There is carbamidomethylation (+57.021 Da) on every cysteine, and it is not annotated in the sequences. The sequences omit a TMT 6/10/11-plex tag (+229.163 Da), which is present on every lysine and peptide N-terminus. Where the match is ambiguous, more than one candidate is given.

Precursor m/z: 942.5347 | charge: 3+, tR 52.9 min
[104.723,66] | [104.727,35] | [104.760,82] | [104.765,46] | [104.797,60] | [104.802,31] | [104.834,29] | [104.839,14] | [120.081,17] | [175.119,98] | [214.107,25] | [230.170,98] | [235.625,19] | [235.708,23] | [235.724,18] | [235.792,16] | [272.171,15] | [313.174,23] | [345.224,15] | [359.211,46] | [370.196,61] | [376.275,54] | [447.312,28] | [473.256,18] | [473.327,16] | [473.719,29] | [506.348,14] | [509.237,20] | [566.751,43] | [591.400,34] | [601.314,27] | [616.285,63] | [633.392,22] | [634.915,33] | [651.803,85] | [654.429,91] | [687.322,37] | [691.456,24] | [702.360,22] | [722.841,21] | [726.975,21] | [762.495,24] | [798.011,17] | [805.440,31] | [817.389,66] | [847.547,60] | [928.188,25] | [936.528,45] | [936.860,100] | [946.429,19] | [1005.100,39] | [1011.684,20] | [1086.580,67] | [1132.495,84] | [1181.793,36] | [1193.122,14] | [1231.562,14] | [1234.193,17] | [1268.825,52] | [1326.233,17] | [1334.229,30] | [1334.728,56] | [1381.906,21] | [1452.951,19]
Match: ENQTDEADVAAALSGLKPVLAVR
Posterior probability: 99%
Also possible: none close
Formula: C117[13C]8H211N31[15N]2O40
Error: +4.3 ppm
Bond coverage: 17 of 22
Source protein: DUF2336 domain-containing protein (E8L03_01560, A0ABX6NDM9)
Position in protein: 76-98
Order not fixed by the main ion series: A7-D8, G15-L16, P18-L20, A21-V22
Fragment ions: 175.119: y1, 345.224: y3, 654.429: y6, 1011.684: y7, 506.348: y7 2+, 1181.793: y9, 591.400: y9 2+, 1268.825: y10, 634.915: y10 2+, 1381.906: y11, 691.456: y11 2+, 1452.951: y12, 726.975: y12 2+, 762.495: y13 2+, 798.011: y14 2+, 847.547: y15 2+, 1005.100: y18 2+, 1234.193: y22 2+, 359.211: b1, 473.256: b2, 601.314: b3, 702.360: b4, 817.389: b5, 946.429: b6, 1132.495: b8, 1231.562: b9, 1086.580: b17 2+, 1326.233: b22 2+, 936.528: parent-H2O 3+, 936.860: parent-NH3 3+, 230.170: whole tag

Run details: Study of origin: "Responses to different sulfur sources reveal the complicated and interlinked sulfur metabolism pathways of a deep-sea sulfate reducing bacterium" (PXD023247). Taxonomy: Oceanidesulfovibrio marinus. Enzyme: trypsin. Instrument: Q Exactive Plus; fragmentation: HCD.